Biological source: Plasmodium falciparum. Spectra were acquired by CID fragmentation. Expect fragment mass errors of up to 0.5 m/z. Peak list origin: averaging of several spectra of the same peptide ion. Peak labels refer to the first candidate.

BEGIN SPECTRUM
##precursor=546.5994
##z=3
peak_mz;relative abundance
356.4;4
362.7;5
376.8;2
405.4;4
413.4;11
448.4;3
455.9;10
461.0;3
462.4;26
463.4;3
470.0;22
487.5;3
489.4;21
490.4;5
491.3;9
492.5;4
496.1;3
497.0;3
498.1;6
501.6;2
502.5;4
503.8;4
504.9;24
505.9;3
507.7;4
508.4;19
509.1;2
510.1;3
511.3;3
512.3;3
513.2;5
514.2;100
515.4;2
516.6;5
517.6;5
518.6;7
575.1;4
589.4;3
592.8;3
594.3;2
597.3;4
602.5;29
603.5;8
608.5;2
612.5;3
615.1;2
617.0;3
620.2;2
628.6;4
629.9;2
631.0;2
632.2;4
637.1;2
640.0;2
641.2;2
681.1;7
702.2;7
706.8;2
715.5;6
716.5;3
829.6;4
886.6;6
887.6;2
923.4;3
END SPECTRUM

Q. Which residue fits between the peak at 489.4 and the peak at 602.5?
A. The match is leucine or isoleucine (L/I): gap 113.1, residue mass 113.1.

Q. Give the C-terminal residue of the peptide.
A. It is lysine (K).

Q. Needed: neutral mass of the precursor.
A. 1636.776 Da, from (m/z − 1.00728) × 3.

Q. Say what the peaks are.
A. 413.4 is b7-H3PO4++, 462.4 is b7++, 470.0 is b8-H3PO4++, 489.4 is y5, 490.4 is y5 13C, 491.3 is b4-H3PO4, 514.2 is precursor-H3PO4+++, 589.4 is b4, 602.5 is y6, 603.5 is y6 13C, 715.5 is y7, 716.5 is y7 13C, 829.6 is y8, 886.6 is y9, 887.6 is y9 13C, 923.4 is b7

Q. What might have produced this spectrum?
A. HFS[Phospho]HYGNILGATIK
Probability correct: 0.95
Not ruled out: none found

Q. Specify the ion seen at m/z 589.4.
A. Peak m/z 589.4 -> b4: the first 4 residues (HFSH), charge 1+.

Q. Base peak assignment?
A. mz=514.2; ion=precursor-H3PO4+++; description=the whole peptide after loss of phosphoric acid